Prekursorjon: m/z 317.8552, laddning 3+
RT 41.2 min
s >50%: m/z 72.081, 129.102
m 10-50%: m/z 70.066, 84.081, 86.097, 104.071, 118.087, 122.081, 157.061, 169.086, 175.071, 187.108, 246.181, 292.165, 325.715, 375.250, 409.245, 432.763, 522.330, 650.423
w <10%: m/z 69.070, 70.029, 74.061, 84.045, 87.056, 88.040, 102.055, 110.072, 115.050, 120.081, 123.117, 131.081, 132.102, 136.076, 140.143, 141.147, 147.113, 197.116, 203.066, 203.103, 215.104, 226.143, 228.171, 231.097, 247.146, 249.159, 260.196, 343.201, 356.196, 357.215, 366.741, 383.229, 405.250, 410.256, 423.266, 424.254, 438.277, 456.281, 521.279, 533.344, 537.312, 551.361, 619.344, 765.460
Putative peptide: SDVKIYKV
Confidence: secure, 99%
Other candidates: none found
Modifications: none
Chemical formula: C44H74N10O13
Calculated monoisotopic mass: 950.5437 Da
Precursor error: +0.1 ppm
Bond coverage: 7 of 7
Source protein: Polyribonucleotide 5'-hydroxyl-kinase Clp1 (CLP1, Q92989)
Organism: Homo sapiens
Measured neutral mass: 950.544 Da
Residues whose order the peaks leave open: none
Peak annotations: y1 at 118.09 | y2 at 246.18 | y3 at 409.25 | y4 at 522.33 | y5 at 650.42 | y5++ at 325.72 | y6++ at 375.25 | y7++ at 432.76 | b2 at 203.07 | y2-H2O at 228.17 | y6-NH3++ at 366.74 | y7-NH3++ at 424.25 | a2 at 175.07 | KIY internal at 405.25 | DVKI internal at 456.28 | KIYK internal at 533.34 | Imm-V at 72.08 | Imm-K-NH3 at 84.08 | Imm-L/I at 86.10 | Imm-D at 88.04 | Imm-Y at 136.08

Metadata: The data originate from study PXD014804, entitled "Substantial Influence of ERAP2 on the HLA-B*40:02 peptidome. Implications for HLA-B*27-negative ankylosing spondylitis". Source species: Homo sapiens. Experimental condition: strain: HMy2.C1R transfected with HLA-B*40:02; material: B lymphoblastoid cells; extract: HLA class I-bound peptides (W6/32 immunoaffinity, acid elution). No digest: the peptides were measured without adding a protease. Mass spectrometer Q Exactive, fragmentation HCD.